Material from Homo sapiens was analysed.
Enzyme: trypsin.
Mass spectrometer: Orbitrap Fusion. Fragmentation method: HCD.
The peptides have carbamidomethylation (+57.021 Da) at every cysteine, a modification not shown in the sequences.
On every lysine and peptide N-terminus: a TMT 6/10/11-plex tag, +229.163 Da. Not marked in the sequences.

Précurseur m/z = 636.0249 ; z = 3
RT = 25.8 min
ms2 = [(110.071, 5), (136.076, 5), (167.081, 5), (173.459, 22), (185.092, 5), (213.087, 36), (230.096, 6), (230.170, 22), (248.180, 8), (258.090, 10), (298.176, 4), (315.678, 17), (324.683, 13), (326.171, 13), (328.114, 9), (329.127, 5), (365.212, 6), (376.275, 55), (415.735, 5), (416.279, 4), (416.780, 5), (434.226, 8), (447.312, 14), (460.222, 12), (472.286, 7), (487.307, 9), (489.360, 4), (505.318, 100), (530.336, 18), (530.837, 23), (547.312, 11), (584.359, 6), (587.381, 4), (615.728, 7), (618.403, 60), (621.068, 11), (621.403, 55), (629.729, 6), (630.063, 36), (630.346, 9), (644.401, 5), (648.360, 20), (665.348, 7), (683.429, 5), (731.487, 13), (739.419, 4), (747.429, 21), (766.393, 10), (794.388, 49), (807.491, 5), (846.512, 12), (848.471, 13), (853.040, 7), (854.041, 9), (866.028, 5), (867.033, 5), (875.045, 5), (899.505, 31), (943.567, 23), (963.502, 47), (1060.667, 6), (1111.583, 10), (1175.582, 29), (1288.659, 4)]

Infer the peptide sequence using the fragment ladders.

The precursor, m/z 636.0249 with charge state 3+, has neutral mass 1905.053 Da.

y series, reading in from the C-terminus, initial value water plus a proton (19.018):
y1 376.275: +357.257 = K(+229.16)
y2 505.318: +129.043 = E
y3 618.403: +113.085 = L/I
y4 731.487: +113.084 = L/I
y5 846.512: +115.025 = D
y6 943.567: +97.055 = P
Delta (MH+ - last y): 962.49 = a stretch that the mass alone does not identify

b series, N-terminal residue first, counted from a proton (1.007):
b2 434.226: +433.219 = possibly G + M(+15.99), after taking off the terminal +229.16 (order not shown)
b3 547.312: +113.086 = L/I
b4 648.360: +101.048 = T
b5 747.429: +99.069 = V
b6 848.471: +101.042 = T
b7 963.502: +115.031 = D
b9 1175.582: +212.080 = possibly D + P (order not shown)
b10 1288.659: +113.077 = L/I
MH+ - H2O - last b ion: 599.39 = a stretch that the mass alone does not identify

Sequence with mass gaps: (433.219 Da)LTVTDPDLLEK. I and L are not distinguished.

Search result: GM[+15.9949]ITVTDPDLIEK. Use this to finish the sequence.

[+229.1629]-GM[+15.9949] weighs 433.220, for the gap of 433.219.
Its calculated mass is 1905.053 Da, and the precursor gives 1905.053.

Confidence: confident, 99%
Marked peaks:
- 185.092: internal DP-28
- 213.087: internal DP
- 230.170: cleaved tag
- 326.171: internal PDL
- 328.114: internal DPD
- 376.275: y1
- 434.226: b2
- 472.286: y6^2
- 487.307: y2-18
- 505.318: y2
- 547.312: b3
- 584.359: b4-64
- 618.403: y3
- 630.346: precursor-17^3
- 648.360: b4
- 683.429: b5-64
- 731.487: y4
- 747.429: b5
- 846.512: y5
- 848.471: b6
- 899.505: b7-64
- 943.567: y6
- 963.502: b7
- 1111.583: b9-64
- 1175.582: b9
- 1288.659: b10